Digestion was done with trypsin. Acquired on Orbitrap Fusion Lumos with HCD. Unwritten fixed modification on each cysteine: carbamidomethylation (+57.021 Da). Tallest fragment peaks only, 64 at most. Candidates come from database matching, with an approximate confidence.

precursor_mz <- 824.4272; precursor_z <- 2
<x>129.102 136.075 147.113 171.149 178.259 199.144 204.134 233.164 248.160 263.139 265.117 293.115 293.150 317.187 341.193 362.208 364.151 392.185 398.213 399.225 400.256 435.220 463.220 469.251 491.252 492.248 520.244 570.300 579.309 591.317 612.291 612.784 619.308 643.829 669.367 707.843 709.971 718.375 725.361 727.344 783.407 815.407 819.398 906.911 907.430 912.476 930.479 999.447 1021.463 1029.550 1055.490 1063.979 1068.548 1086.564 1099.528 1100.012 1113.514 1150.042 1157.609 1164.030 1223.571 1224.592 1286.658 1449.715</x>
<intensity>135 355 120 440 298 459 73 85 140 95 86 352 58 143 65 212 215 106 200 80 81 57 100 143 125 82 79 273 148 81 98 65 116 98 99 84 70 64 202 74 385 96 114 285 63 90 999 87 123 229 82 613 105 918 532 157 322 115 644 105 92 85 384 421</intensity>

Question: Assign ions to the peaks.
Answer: [(147.11, "y1+ +K"), (204.13, "y2+ +G"), (341.19, "y3+ +H"), (398.21, "y4+ +G"), (469.25, "y5+ +A"), (570.30, "y6+ +T"), (669.37, "y7+ +V"), (783.41, "y8+ +N"), (930.48, "y9+ +F"), (1029.55, "y10+ +V"), (1086.56, "y11+ +G"), (1157.61, "y12+ +A"), (579.31, "y12++"), (1286.66, "y13+ +E"), (643.83, "y13++"), (1449.72, "y14+ +Y"), (725.36, "y14++"), (199.14, "b2+ +VV"), (362.21, "b3+ +Y"), (491.25, "b4+ +E"), (619.31, "b6+ +AG"), (718.38, "b7+ +V"), (129.10, "y1-H2O+"), (912.48, "y9-H2O+"), (1068.55, "y11-H2O+"), (171.15, "a2+"), (591.32, "a6+"), (263.14, "internal-VY"), (265.12, "internal-YE-CO"), (293.12, "internal-YE"), (364.15, "internal-YEA"), (392.19, "internal-VYE"), (463.22, "internal-VYEA"), (136.08, "immonium Y")]

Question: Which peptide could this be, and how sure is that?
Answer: {"VVYEAGVFNVTAGHGK": "99%"}

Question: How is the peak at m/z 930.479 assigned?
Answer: The peak at m/z 930.479 is assigned to y9+, which represents the last 9 residues (FNVTAGHGK), charge 1+.

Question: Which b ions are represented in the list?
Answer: b2, b3, b4, b6 and b7.

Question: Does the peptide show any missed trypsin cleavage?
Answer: None present.

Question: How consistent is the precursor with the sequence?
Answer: The m/z calculates to 824.4281, so the error is -1.1 ppm.